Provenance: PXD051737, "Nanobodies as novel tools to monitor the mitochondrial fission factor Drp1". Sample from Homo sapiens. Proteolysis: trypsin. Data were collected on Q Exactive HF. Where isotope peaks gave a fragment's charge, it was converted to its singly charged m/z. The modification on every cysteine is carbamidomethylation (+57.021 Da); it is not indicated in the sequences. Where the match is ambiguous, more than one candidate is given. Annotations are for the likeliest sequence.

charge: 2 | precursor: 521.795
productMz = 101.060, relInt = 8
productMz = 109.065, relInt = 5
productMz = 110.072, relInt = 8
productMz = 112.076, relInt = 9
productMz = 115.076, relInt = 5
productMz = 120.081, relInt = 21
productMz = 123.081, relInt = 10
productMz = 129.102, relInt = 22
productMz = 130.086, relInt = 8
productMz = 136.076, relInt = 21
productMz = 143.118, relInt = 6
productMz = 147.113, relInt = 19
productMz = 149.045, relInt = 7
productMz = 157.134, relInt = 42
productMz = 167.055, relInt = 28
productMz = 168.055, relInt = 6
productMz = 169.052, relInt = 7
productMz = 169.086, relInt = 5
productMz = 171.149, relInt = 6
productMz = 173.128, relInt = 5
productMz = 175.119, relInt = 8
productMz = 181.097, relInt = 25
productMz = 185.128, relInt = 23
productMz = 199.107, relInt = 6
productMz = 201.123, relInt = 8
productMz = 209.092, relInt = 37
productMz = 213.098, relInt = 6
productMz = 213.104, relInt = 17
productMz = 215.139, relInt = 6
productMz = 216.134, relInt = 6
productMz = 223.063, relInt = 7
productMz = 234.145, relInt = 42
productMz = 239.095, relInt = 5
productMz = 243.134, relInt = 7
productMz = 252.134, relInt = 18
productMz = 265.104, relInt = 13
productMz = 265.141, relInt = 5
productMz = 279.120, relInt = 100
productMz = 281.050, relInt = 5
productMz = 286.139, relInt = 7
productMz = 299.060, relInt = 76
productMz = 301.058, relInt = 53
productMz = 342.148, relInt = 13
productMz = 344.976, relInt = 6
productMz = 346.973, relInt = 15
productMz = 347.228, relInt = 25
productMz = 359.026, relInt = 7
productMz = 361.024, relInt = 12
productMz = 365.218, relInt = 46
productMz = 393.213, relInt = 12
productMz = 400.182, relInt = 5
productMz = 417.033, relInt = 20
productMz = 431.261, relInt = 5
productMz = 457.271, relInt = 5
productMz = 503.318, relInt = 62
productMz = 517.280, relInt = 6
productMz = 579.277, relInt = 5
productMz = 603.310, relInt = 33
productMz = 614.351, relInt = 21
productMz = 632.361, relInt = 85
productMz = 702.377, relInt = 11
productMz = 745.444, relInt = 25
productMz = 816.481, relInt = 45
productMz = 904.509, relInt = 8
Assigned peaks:
147.11  y1
234.15  y2
347.23  y3
503.32  y5
632.36  y6
745.44  y7
816.48  y8
457.27  y9++
129.10  y1-H2O
130.09  y1-NH3
216.13  y2-H2O
614.35  y6-H2O
209.09  b2-H2O
393.21  b4-H2O
579.28  b6-H2O
199.11  a2
286.14  EGV internal
Best match: EPALEGVLSK [secure, 99%]
PTMs: none
Elemental formula: C46H79N11O16
Monoisotopic mass: 1041.5706 Da
Share of listed intensity explained: 36%
Measured neutral mass: 1041.575 Da